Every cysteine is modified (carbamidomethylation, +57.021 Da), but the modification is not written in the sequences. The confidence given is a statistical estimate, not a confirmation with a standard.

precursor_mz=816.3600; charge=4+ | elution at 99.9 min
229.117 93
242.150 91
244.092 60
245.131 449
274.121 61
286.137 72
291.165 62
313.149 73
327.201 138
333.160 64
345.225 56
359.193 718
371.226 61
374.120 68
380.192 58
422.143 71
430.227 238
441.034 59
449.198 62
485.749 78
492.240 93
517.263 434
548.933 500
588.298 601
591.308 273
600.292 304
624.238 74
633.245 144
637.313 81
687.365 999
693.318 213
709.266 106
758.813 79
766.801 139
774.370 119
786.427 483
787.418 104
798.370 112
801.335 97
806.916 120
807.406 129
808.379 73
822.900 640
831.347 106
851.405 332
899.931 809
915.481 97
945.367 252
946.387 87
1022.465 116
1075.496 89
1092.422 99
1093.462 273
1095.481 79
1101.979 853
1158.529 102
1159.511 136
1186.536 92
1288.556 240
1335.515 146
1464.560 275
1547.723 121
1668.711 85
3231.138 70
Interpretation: CCNHPYLFDGAEPGPPYTTDEHIVSNSGK
Estimated probability: 90%
Calculated monoisotopic mass: 3261.4132 Da
Explained intensity: 42%
Bond coverage: 11 of 28
Order taken from the database: C1-L7, D9-A11, P16-D20, E21-I23, S25-N26, S27-K29
Peak annotations:
291.165: y3
492.240: y5
591.308: y6
485.749: y9++
1547.723: y14
774.370: y14++
822.900: y15++
548.933: y15+++
851.405: y16++
899.931: y17++
600.292: y17+++
945.367: b7
1092.422: b8
1335.515: b11
1464.560: b12
687.365: y7-NH3
624.238: b10-NH3++
244.092: DGA internal
380.192: EHI internal
693.318: PYLFDG internal

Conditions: organism=Homo sapiens. Recorded for this sample: material: cultured cells; medium: RPMI 1640 with 10% fetal calf serum. The protease here was trypsin. Fragmentation was done with HCD.